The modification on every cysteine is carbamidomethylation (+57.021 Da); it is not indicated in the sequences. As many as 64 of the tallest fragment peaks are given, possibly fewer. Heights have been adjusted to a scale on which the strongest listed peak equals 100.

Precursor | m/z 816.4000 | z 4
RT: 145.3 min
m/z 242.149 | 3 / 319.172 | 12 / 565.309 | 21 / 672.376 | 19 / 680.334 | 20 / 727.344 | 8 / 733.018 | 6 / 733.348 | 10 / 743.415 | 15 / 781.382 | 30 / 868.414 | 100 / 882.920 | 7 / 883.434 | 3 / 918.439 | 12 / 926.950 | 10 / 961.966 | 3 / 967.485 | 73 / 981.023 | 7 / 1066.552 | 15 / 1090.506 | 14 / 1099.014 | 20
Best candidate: QTAMHSELHKQIDYVASQEVVSTDFVGSR
Conf.: highly likely, 90%
PTMs: none; Elemental formula: C140H220N40O48S; Calculated monoisotopic mass: 3261.5724 Da; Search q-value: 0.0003; From protein: Glyceraldehyde-3-phosphate dehydrogenase (gapB, Q88KZ0); Position in protein: 409-437; Species: Pseudomonas putida; Measured neutral mass: 3261.571 Da
Peaks accounted for: 242.15 int. QI | 319.17 y(3) | 565.31 y(5) | 680.33 y(6) | 733.02 b(19)^3 | 733.35 b(19)^3 13C | 781.38 y(7) | 868.41 y(8) | 882.92 b(15)-17^2 | 918.44 b(16)-17^2 | 926.95 b(16)^2 | 967.49 y(9) | 1066.55 y(10) | 1090.51 b(19)-17^2 | 1099.01 b(19)^2

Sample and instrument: The sample comes from Pseudomonas putida KT2440. Sample conditions: strain: PaW85 (KT2440 isogenic); material: whole cells; genotype: rluA deletion; medium: M9 glucose + casamino acids; time: mid-log phase. Protein digestion was performed with trypsin. Instrument: LTQ Orbitrap XL.